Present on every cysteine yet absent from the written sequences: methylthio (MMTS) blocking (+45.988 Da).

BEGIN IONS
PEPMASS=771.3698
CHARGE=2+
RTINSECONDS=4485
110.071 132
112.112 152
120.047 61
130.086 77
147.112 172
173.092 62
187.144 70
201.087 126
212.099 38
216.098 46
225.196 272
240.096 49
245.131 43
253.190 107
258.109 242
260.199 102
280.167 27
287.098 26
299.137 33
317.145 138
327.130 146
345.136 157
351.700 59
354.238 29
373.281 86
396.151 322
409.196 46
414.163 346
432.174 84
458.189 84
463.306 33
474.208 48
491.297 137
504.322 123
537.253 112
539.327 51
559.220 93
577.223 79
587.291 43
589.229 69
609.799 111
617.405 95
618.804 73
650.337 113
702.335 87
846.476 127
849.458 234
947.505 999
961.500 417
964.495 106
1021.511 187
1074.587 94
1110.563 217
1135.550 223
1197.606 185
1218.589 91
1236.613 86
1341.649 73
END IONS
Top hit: [+26.0157]-SSGSSYPSLLQCLK
Conf.: 0.85
Other candidates: something else [0.15]
Calculated mass: 1540.7266 Da
Bonds covered: 10 of 13
Species: Sus scrofa
Residues whose order the peaks leave open: S1-S2, P7-L9
Fragment ions: 130.086 is y1-NH3, 147.112 is y1, 173.092 is a2, 201.087 is b2, 240.096 is b3-H2O, 258.109 is b3, 260.199 is y2, 317.145 is a4, 327.130 is b4-H2O, 345.136 is b4, 409.196 is y3, 414.163 is b5-H2O, 432.174 is b5, 537.253 is y4, 577.223 is b6-H2O, 650.337 is y5, 947.505 is y8, 1110.563 is y9, 1197.606 is y10, 1341.649 is y12

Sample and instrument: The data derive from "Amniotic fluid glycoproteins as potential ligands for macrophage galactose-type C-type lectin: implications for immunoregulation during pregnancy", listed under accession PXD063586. Sample from Homo sapiens. The sample: material: amniotic fluid. Protease used: trypsin. The instrument used was Orbitrap Exploris 480.